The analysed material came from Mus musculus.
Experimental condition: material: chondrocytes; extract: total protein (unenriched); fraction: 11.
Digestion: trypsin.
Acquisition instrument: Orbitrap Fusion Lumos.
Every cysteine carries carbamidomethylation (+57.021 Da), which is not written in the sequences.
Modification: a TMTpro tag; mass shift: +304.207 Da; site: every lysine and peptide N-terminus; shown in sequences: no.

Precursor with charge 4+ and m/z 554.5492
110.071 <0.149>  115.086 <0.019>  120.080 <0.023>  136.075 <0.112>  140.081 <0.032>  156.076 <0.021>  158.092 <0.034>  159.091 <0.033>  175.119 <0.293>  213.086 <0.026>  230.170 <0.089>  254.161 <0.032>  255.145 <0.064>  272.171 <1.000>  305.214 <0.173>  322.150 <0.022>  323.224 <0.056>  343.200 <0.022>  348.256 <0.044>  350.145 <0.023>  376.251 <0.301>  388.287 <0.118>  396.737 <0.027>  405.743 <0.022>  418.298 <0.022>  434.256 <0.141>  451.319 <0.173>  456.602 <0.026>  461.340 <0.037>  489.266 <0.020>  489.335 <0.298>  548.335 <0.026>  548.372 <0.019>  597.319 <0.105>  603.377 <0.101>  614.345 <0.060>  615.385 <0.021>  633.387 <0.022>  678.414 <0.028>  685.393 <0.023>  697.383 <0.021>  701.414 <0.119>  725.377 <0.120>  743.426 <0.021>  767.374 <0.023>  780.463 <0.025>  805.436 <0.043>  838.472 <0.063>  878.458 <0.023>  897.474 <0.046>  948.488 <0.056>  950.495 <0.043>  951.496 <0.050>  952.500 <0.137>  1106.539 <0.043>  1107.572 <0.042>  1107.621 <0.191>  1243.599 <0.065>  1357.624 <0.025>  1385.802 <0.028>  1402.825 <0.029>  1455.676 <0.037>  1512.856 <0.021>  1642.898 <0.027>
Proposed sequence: AIPN(+0.98)HKDQEWDPR
Confidence in the match: confident, 98%
PTMs: deamidation on N4
Calculated monoisotopic mass: 2214.1679 Da
Error: -0.1 ppm
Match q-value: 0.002
Source protein: Calpain-6 (Capn6, O35646)
Location: 100-112
Taxon: Mus musculus
Neutral mass: 2214.168 Da
Stretches of unproven order: P3-N4, K6-D7, Q8-E9, W10-D11
Assigned peaks:
* 175.119 = y1
* 272.171 = y2
* 376.251 = b1
* 489.335 = b2
* 701.414 = b4
* 838.472 = b5
* 1385.802 = b7
* 1642.898 = b9
* 158.092 = y1-NH3
* 254.161 = y2-H2O
* 255.145 = y2-NH3
* 348.256 = a1
* 461.340 = a2
* 213.086 = int(PN(+0.98))
* 350.145 = int(PN(+0.98)H)
* 548.335 = int(KD)
* 685.393 = int(N(+0.98)HK)
* 805.436 = int(KDQE)
* 897.474 = int(PN(+0.98)HKD)
* 110.071 = imm(H)
* 159.091 = imm(W)
* 305.214 = cleaved tag